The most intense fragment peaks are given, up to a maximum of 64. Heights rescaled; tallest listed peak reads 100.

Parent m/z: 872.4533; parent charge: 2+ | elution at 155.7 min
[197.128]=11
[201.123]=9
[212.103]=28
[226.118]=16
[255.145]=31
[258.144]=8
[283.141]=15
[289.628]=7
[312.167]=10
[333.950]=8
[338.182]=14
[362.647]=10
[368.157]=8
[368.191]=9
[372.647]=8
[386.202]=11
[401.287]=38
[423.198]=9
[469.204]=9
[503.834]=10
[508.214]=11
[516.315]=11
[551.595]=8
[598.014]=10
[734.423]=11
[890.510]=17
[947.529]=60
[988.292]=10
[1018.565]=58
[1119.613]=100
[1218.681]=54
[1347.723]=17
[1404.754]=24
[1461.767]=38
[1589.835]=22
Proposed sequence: GPGAGGEVTAGGVFADILR
How sure: 99%
PTMs: none; Elemental formula: C76H122N22O25; Calculated monoisotopic mass: 1742.8951 Da; Mass error: -1.8 ppm; Intensity explained: 79%; Bond coverage: 13 of 18; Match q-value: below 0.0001; From protein: Aspartokinase/homoserine dehydrogenase (CT2030, Q8KAX1); Location: 794-812; Organism: Chlorobaculum tepidum; Residues whose order the peaks leave open: G1-P2, G12-V13, F14-A15, I17-R19
Identified fragments:
* 201.123 = VT internal
* 212.103 = b3
* 226.118 = PGA internal
* 255.145 = a4
* 283.141 = b4
* 401.287 = y3
* 469.204 = PGAGGE internal
* 508.214 = b7-H2O
* 516.315 = y4
* 734.423 = y6
* 890.510 = y8
* 947.529 = y9
* 1018.565 = y10
* 1119.613 = y11
* 1218.681 = y12
* 1347.723 = y13
* 1404.754 = y14
* 1461.767 = y15
* 1589.835 = y17

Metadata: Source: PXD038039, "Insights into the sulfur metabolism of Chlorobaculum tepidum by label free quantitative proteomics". The sample material stems from Chlorobaculum tepidum TLS. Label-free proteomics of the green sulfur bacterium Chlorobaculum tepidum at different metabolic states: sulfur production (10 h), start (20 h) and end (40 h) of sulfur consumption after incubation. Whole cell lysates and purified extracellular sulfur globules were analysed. Sample conditions: material: whole cell lysate; time: 40 hours post incubation. Digestion protease: trypsin. Fragmentation was done with HCD.